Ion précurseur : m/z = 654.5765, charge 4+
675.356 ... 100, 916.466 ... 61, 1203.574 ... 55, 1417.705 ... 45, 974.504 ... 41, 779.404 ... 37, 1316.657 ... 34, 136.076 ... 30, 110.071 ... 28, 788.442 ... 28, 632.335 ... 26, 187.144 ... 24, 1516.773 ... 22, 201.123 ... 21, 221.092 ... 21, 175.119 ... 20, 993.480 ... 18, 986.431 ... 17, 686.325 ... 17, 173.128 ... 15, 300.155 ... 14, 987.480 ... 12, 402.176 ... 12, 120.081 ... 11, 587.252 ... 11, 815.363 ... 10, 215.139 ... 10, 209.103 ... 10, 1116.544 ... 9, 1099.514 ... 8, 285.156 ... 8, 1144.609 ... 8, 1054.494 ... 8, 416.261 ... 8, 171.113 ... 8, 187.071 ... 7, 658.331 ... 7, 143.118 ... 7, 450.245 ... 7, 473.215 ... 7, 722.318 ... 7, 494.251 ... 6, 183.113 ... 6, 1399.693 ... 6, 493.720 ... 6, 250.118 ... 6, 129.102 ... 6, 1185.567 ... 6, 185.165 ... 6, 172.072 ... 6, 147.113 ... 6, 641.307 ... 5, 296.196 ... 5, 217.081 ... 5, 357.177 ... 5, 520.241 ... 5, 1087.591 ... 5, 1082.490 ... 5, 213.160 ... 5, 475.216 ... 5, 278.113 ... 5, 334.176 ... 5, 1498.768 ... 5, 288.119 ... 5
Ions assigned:
* 175.12 = y1
* 416.26 = y3
* 632.34 = y5
* 779.40 = y6
* 916.47 = y7
* 494.25 = y8 2+
* 1116.54 = y9
* 1203.57 = y10
* 1316.66 = y11
* 1417.71 = y12
* 1516.77 = y13
* 402.18 = b3
* 473.22 = b4
* 587.25 = b5
* 686.33 = b6
* 815.36 = b7
* 986.43 = b9
* 493.72 = b9 2+
* 1099.51 = b10
* 1185.57 = y10-H2O
* 1399.69 = y12-H2O
* 1498.77 = y13-H2O
* 1082.49 = b10-NH3
* 658.33 = a6
* 143.12 = internal-GL-CO
* 171.11 = internal-GL
* 172.07 = internal-NG
* 173.13 = internal-VT-CO
* 183.11 = internal-VT-H2O
* 185.17 = internal-LV-CO
* 187.14 = internal-TL-CO
* 201.12 = internal-VT
* 209.10 = internal-HA
* 213.16 = internal-LV
* 215.14 = internal-TL
* 217.08 = internal-SE
* 285.16 = internal-ANV
* 288.12 = internal-SEA
* 110.07 = Imm-H
* 120.08 = Imm-F
* 136.08 = Imm-Y
Interpretation: TYHANVENGLVTLSEAHFSELQR
Certainty: 99%
Could also be: none in contention
Modified residues: none; Formula: C114H175N33O38; Error: -0.3 ppm; Bonds covered: 17 of 22; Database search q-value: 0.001; Order not shown by the fragments: T1-H3, N8-G9, S19-E20, L21-Q22

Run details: Organisms in this study: Spodoptera frugiperda and Trichoplusia ni. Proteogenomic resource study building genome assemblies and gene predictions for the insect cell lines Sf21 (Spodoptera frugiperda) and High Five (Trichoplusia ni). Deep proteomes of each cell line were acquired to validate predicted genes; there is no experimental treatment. Sample conditions: strain: Sf21; material: cells; extract: tryptic peptides, high pH reversed-phase prefractionated; method: MaxQuant Andromeda peak list, HCD FTMS. Enzyme used for proteolysis: trypsin. Fragment m/z values are singly charged equivalents where a charge could be assigned, and as recorded otherwise.